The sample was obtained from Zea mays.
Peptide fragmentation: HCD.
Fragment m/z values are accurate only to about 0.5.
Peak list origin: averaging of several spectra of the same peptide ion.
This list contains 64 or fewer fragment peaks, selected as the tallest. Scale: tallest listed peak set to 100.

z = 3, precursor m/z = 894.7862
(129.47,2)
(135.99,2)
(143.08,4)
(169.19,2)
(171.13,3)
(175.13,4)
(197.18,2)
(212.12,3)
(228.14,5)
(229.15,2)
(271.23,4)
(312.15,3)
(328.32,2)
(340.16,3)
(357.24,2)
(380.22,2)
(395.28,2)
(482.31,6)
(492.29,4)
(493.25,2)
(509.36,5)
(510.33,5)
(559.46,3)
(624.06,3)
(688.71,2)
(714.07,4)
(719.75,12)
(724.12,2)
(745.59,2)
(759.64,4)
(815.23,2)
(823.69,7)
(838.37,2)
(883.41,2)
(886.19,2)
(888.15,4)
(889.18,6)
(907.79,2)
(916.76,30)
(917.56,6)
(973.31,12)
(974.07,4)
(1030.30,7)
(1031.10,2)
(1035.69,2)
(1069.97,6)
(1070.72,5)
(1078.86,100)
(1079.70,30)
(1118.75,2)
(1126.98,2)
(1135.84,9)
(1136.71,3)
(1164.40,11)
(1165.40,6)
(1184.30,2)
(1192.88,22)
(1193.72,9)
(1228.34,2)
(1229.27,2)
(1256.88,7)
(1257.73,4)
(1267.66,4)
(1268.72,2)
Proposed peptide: GLGAGGNPNLGEQAAEESRETIATALR (very high)
Modifications: none; Elemental formula: C110H184N36O42; Theoretical neutral mass: 2681.3369 Da; Matched intensity: 52%; Bond coverage: 10 of 26
Labelled peaks: [(143.08, "a2"), (171.13, "b2"), (175.13, "y1"), (228.14, "b3"), (719.75, "y20 3+"), (888.15, "y16 2+"), (916.76, "y17 2+"), (973.31, "y18 2+"), (1078.86, "y20 2+"), (1135.84, "y21 2+"), (1164.40, "y22 2+"), (1192.88, "y23 2+")]